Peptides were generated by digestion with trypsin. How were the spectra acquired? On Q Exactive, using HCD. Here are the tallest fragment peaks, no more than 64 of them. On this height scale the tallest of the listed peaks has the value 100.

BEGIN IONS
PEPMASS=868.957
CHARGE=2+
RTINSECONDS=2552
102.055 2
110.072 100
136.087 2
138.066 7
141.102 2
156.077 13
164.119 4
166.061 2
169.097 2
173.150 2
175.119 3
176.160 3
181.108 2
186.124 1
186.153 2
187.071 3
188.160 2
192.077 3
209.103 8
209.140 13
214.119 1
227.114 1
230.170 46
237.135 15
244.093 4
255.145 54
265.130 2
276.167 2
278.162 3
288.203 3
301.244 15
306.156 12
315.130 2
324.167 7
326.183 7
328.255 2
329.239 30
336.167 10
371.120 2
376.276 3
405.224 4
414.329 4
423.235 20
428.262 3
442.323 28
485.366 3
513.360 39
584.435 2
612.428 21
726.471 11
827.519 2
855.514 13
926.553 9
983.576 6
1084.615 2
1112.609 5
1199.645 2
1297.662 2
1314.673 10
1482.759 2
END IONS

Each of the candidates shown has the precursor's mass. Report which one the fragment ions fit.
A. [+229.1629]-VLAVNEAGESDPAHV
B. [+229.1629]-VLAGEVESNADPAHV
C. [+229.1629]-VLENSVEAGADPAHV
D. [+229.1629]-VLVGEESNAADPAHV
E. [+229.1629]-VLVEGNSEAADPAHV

A

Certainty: near certain
Assigned peaks: y_2 at 255.145 | y_3 at 326.183 | y_4 at 423.235 | b_1 at 329.239 | b_2 at 442.323 | b_3 at 513.360 | b_4 at 612.428 | b_5 at 726.471 | b_6 at 855.514 | b_7 at 926.553 | b_8 at 983.576 | b_9 at 1112.609 | b_10 at 1199.645 | b_11 at 1314.673 | b_13 at 1482.759 | y_2-H2O at 237.135 | y_4-H2O at 405.224 | a_1 at 301.244 | a_2 at 414.329 | a_3 at 485.366 | a_4 at 584.435 | a_6 at 827.519 | a_9 at 1084.615 | int(PA-CO) at 141.102 | int(PA) at 169.097 | int(AH-CO) at 181.108 | int(VN-CO) at 186.124 | int(GE) at 187.071 | int(AH) at 209.103 | int(VN) at 214.119 | int(NE) at 244.093 | int(PAH) at 306.156 | int(NEA) at 315.130 | Imm-E at 102.055 | Imm-H at 110.072 | whole tag at 230.170